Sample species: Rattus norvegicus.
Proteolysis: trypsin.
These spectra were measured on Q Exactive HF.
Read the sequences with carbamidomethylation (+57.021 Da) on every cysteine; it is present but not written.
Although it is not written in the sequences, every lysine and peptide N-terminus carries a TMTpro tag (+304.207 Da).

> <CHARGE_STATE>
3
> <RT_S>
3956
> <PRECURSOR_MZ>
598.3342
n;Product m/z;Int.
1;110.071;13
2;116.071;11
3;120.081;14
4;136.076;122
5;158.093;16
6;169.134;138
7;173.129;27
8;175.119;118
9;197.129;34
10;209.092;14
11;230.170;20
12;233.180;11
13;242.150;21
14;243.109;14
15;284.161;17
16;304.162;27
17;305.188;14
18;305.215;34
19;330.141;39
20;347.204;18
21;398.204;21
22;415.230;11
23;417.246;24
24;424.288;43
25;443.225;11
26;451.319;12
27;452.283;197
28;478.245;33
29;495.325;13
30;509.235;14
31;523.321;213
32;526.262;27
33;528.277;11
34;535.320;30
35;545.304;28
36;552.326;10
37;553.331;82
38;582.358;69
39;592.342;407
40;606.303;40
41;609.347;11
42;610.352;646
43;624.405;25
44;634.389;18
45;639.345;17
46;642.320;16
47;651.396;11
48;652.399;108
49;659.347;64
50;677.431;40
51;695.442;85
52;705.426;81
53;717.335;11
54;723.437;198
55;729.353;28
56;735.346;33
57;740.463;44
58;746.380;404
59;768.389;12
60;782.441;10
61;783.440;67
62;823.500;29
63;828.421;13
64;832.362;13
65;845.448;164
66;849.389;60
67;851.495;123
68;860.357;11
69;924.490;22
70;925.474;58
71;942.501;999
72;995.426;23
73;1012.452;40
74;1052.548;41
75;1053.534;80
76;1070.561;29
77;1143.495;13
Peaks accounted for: 175.119 y1 +R, 304.162 y2 +E, 417.246 y3 +I, 545.304 y4 +Q, 659.347 y5 +N, 746.380 y6 +S, 845.448 y7 +V, 942.501 y8 +P, 1070.561 y9 +Q, 452.283 b1 +F, 523.321 b2 +A, 610.352 b3 +S, 723.437 b4 +L, 851.495 b5 +Q, 158.093 y1-NH3, 528.277 y4-NH3, 642.320 y5-NH3, 729.353 y6-NH3, 828.421 y7-NH3, 924.490 y8-H2O, 925.474 y8-NH3, 1052.548 y9-H2O, 1053.534 y9-NH3, 705.426 b4-H2O, 424.288 a1, 495.325 a2, 582.358 a3, 695.442 a4, 823.500 a5, 169.134 internal PV-CO, 197.129 internal PV, 242.150 internal LQ, 243.109 internal NQ, 284.161 internal PVS, 330.141 internal SNQ, 398.204 internal PVSN, 443.225 internal SNQI, 526.262 internal PVSNQ, 639.345 internal PVSNQI, 120.081 F immonium, 305.215 tag ion
Interpretation: FASLQPVSNQIER
Confidence in the match: 0.99
Molecular formula: C73[13C]7H130N20[15N]2O24; Calculated mass: 1791.9804 Da; Mass error: +0.2 ppm; Share of listed intensity explained: 75%; Organism: Rattus norvegicus; Order not shown by the fragments: none
Probably mixed in: FTVMYNEQMATR, 3+, precursor 598.97. Ions: 347.204 y3, 478.245 y4, 553.331 b2, 606.303 y5, 652.399 b3, 735.346 y6, 783.440 b4, 849.389 y7, 1012.452 y8, 1143.495 y9